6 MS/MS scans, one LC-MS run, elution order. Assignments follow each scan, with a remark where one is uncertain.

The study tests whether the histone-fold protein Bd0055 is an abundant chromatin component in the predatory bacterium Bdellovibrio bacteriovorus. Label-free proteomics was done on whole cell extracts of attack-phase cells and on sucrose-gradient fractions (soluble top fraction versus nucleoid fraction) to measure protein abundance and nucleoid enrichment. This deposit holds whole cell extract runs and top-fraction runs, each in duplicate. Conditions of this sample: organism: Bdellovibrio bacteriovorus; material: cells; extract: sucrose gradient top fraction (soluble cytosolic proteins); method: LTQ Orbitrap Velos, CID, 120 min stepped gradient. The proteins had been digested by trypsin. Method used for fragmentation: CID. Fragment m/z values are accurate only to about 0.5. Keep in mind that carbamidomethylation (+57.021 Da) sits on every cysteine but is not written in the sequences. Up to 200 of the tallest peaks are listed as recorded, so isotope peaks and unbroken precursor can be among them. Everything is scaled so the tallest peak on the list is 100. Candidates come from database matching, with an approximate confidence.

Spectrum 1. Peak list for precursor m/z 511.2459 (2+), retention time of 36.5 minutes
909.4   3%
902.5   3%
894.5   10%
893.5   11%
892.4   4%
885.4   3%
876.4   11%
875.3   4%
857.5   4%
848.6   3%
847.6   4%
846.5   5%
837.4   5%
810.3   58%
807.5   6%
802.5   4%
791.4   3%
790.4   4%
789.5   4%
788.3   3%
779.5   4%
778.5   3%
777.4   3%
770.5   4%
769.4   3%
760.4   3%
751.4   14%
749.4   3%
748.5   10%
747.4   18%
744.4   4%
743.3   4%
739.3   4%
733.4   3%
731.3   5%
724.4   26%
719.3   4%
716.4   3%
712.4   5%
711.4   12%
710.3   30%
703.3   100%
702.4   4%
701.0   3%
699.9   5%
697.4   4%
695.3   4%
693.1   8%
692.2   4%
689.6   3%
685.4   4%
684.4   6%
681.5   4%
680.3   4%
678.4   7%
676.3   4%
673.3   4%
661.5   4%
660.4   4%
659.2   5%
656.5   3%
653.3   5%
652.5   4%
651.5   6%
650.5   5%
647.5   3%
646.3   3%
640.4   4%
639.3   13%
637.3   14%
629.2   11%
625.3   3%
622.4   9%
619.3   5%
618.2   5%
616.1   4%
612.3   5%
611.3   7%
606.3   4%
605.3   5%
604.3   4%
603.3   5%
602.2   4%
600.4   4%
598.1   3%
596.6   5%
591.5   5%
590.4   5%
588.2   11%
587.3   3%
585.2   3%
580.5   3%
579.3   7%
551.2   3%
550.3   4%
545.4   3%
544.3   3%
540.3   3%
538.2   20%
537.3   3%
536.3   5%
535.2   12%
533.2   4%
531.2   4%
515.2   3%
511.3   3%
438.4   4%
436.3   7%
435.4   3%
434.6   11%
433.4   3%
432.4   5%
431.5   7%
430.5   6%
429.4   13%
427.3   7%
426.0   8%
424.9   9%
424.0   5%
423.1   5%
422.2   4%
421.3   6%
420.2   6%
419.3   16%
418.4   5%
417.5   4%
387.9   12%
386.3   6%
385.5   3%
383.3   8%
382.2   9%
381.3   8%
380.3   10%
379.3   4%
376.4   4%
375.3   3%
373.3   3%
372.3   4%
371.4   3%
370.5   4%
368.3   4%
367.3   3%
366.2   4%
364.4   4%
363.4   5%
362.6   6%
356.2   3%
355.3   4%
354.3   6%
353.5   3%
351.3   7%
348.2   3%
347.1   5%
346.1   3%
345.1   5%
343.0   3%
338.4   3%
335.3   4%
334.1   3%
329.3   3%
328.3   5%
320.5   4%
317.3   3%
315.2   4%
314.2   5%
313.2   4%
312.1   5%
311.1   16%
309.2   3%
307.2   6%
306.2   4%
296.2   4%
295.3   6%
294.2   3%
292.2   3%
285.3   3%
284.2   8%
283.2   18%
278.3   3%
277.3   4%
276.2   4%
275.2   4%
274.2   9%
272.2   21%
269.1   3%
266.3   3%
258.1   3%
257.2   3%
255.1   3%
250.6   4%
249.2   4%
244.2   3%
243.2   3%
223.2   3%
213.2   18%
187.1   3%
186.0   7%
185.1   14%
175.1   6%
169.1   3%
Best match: no reliable match
Neutral mass: 1020.477 Da

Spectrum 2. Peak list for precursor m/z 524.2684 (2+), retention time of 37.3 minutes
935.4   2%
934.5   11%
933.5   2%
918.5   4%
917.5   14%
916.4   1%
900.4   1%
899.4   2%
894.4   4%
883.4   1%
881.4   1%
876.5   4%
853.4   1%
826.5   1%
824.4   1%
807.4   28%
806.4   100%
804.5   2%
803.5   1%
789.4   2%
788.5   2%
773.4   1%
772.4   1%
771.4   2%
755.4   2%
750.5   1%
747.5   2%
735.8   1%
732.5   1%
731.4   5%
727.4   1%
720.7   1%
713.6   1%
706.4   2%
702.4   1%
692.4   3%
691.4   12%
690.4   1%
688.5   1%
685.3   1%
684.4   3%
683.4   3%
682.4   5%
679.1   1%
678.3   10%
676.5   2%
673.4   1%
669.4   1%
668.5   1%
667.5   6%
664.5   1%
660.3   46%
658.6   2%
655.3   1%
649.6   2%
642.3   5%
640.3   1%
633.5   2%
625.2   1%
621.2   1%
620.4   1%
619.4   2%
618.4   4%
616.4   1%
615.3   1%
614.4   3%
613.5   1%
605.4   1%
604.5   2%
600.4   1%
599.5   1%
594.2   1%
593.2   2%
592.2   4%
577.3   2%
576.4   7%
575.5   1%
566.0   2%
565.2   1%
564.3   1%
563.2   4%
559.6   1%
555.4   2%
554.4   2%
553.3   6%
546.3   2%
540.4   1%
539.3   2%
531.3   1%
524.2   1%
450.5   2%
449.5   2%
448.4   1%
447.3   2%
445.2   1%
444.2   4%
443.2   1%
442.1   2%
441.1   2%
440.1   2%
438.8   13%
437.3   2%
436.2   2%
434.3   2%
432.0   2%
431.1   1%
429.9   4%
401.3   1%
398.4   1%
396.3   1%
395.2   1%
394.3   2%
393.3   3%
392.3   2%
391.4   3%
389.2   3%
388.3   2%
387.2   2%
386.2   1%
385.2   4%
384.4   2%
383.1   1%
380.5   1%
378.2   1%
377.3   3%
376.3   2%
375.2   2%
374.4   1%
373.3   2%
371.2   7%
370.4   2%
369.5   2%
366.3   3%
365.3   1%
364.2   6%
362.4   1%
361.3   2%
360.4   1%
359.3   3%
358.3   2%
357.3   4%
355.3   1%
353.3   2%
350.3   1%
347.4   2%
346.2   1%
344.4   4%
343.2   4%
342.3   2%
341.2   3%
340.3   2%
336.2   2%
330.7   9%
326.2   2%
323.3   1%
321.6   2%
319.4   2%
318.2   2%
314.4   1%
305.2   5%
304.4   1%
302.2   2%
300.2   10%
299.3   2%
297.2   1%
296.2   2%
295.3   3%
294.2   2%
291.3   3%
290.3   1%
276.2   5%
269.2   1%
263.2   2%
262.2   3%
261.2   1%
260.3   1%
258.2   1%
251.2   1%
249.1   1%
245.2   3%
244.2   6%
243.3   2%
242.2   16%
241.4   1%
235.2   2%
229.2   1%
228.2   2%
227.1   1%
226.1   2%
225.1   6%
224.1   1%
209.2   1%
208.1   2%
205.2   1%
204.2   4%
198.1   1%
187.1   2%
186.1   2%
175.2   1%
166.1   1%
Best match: IQDDAVTTGK [probable, 95%]
Monoisotopic mass: 1046.5244 Da
Mass error: -2.1 ppm
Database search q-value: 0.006
Neutral mass: 1046.522 Da
Order not fixed by the main ion series: A5-V6, G9-K10
Matched peaks: y2-H2O = 186.1; y2 = 204.2; b2-NH3 = 225.1; b2 = 242.2; y3 = 305.2; b3 = 357.3; y4-NH3 = 389.2; a4 = 444.2; y6 = 576.4; y6+i = 577.3; b6 = 642.3; y7 = 691.4; y7+i = 692.4; y8-H2O = 788.5; y8 = 806.4; y8+i = 807.4; y9-NH3 = 917.5; y9-NH3+i = 918.5; y9 = 934.5; y9+i = 935.4

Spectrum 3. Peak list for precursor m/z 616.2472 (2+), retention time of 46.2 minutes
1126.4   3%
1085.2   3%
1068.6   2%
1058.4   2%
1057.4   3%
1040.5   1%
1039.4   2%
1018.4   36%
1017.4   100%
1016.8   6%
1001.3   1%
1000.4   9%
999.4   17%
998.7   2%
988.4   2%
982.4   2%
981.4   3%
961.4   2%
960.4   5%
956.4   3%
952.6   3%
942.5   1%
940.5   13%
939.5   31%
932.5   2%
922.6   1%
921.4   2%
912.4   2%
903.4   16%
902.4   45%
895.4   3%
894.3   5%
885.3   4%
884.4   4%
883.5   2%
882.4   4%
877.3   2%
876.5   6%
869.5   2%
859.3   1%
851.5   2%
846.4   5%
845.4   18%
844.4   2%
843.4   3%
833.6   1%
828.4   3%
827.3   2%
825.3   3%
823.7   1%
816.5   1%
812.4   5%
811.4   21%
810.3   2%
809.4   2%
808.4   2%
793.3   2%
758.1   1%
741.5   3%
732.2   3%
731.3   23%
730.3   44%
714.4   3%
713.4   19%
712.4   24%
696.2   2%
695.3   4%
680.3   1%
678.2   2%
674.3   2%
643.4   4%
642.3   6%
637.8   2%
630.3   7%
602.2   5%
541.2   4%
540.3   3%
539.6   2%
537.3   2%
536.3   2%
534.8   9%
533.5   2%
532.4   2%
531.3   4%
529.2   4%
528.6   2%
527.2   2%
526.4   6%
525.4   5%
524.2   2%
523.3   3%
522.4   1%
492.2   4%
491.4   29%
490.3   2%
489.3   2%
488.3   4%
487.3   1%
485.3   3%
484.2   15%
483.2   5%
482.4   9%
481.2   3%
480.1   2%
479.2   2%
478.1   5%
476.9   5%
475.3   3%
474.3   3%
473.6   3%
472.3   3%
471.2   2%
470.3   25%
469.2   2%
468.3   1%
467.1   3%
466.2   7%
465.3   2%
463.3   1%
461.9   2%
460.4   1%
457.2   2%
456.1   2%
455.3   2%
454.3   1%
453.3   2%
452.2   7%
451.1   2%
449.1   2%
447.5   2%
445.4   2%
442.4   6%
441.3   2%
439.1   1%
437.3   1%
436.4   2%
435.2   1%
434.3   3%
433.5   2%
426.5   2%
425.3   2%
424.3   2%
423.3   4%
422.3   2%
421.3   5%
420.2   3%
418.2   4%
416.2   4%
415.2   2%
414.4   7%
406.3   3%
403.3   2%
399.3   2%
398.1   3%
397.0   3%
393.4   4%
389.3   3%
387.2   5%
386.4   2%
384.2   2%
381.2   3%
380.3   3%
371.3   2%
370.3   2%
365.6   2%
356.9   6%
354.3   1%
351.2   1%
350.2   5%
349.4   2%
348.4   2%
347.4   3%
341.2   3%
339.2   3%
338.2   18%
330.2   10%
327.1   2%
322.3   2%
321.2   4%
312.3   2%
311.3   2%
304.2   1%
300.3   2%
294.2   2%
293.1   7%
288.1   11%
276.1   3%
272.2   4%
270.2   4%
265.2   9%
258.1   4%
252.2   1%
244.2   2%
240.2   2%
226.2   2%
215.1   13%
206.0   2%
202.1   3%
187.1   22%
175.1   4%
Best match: not identified
Neutral mass: 1230.480 Da

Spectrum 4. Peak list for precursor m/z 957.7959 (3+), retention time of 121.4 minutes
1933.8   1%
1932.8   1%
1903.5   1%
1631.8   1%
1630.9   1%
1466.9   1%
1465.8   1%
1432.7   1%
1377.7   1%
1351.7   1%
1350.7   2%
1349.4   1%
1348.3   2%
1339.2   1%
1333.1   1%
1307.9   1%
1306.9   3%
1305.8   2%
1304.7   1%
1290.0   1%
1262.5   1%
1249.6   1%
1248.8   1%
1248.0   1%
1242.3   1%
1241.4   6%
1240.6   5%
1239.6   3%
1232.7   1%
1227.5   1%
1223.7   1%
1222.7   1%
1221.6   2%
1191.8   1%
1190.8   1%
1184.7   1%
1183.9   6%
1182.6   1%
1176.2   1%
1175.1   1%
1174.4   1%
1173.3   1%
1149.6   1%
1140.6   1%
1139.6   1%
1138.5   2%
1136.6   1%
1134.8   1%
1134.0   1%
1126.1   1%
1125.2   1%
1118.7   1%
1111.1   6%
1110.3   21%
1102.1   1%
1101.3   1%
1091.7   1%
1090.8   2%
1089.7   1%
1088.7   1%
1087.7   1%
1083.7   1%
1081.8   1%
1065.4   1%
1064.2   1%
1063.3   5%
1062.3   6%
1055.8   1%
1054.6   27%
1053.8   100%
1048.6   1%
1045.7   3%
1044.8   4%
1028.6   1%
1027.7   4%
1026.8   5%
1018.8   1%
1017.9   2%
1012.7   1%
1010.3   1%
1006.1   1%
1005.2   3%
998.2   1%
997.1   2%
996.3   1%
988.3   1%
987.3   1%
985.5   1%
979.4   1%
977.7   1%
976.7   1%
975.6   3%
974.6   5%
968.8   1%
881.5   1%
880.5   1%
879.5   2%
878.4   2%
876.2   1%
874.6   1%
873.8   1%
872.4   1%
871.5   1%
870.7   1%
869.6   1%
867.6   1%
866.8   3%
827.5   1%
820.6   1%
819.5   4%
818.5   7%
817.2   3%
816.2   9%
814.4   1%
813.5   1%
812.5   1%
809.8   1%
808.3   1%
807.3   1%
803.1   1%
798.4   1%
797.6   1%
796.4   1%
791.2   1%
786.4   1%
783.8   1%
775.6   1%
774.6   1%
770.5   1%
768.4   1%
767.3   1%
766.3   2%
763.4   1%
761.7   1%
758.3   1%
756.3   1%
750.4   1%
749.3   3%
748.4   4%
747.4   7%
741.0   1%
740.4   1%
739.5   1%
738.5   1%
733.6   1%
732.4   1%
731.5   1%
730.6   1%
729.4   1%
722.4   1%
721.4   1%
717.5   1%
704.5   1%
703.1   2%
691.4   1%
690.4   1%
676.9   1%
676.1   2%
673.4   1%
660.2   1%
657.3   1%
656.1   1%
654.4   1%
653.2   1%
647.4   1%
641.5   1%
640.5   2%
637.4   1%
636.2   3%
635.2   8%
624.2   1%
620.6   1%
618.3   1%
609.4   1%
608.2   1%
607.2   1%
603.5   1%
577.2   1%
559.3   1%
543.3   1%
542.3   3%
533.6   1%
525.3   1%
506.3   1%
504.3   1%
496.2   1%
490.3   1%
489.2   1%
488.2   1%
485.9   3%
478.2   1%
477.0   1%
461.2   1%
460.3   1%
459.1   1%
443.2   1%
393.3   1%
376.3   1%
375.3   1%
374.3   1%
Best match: no peptide assigned
Neutral mass: 2870.366 Da

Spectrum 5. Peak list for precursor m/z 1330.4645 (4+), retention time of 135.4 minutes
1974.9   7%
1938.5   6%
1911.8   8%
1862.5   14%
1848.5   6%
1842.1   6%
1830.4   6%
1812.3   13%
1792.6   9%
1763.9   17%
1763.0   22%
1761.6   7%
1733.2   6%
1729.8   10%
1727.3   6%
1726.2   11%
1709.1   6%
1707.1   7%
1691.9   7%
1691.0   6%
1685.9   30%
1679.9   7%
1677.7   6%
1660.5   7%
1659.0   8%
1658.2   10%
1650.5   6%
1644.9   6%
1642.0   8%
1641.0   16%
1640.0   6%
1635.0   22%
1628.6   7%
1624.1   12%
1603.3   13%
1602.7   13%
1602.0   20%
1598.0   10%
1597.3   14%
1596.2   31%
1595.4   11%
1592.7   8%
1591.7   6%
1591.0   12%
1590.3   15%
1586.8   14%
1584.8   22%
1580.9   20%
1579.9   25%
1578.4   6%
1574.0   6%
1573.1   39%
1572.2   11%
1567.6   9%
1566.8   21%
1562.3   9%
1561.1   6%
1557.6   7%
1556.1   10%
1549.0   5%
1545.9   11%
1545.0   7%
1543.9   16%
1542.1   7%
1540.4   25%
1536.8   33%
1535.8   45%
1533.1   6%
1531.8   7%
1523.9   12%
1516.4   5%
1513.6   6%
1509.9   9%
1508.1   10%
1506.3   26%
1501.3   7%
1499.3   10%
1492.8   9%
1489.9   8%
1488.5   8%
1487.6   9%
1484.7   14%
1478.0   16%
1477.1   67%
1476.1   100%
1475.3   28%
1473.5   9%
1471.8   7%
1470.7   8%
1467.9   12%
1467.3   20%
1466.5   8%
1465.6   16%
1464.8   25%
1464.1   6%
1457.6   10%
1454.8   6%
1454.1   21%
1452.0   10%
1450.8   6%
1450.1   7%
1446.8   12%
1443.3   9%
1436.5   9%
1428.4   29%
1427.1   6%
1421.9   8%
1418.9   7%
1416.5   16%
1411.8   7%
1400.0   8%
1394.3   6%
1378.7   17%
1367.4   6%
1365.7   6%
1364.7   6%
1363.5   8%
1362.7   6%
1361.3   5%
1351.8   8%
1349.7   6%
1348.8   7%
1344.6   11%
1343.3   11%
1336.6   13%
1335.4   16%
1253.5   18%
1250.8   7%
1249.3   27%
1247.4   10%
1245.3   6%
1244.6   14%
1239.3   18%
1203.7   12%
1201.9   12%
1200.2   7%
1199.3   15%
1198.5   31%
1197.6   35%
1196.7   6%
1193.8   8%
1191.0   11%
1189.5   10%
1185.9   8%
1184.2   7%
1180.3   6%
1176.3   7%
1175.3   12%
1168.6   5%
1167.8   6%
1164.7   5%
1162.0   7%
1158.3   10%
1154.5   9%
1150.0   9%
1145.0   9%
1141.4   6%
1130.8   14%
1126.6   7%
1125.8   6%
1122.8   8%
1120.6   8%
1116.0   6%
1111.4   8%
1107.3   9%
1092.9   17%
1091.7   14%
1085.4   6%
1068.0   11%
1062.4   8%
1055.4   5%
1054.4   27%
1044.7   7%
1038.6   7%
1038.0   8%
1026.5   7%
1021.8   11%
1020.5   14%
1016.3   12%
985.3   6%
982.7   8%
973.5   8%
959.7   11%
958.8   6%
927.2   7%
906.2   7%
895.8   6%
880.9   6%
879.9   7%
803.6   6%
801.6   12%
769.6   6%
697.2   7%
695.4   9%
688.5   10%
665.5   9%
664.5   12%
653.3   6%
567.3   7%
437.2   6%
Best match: unknown
Neutral mass: 5317.829 Da

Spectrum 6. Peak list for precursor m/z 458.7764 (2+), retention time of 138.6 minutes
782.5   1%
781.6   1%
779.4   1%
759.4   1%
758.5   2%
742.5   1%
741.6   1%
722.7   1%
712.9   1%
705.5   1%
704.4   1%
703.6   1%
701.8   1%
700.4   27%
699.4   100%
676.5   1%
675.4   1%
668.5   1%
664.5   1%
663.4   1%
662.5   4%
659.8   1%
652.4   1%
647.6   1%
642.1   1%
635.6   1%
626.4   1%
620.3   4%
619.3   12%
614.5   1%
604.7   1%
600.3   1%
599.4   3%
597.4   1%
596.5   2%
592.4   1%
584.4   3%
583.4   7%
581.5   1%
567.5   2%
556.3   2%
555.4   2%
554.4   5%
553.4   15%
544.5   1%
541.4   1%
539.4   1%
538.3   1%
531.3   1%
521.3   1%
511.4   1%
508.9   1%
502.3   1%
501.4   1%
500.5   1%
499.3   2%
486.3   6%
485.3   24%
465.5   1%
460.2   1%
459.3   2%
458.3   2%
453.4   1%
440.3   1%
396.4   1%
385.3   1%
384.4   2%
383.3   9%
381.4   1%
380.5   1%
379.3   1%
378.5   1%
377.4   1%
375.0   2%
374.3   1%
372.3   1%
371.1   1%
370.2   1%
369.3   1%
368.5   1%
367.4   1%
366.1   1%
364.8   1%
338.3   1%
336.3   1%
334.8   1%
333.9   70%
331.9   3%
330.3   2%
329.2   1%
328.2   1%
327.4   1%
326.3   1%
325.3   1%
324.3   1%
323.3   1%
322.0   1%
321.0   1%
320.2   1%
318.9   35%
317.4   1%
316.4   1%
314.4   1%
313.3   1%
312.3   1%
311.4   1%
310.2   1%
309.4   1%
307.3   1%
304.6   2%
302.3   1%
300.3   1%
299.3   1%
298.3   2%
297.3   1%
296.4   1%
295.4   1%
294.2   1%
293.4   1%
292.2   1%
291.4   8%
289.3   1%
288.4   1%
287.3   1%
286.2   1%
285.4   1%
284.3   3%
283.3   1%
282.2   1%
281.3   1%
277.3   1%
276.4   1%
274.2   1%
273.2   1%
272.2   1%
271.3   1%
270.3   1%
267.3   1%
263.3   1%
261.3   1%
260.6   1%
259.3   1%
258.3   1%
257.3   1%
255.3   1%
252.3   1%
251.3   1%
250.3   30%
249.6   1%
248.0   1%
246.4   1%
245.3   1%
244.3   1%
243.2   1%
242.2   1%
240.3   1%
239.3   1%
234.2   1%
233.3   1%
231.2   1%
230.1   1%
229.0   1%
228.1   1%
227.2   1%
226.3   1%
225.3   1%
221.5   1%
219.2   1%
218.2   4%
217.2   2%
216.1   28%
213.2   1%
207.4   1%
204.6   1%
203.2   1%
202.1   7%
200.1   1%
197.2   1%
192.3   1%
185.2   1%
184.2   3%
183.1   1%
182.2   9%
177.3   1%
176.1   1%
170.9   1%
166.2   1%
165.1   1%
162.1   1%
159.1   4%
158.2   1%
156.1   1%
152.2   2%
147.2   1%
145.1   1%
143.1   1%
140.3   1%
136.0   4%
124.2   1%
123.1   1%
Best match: unknown
Neutral mass: 915.538 Da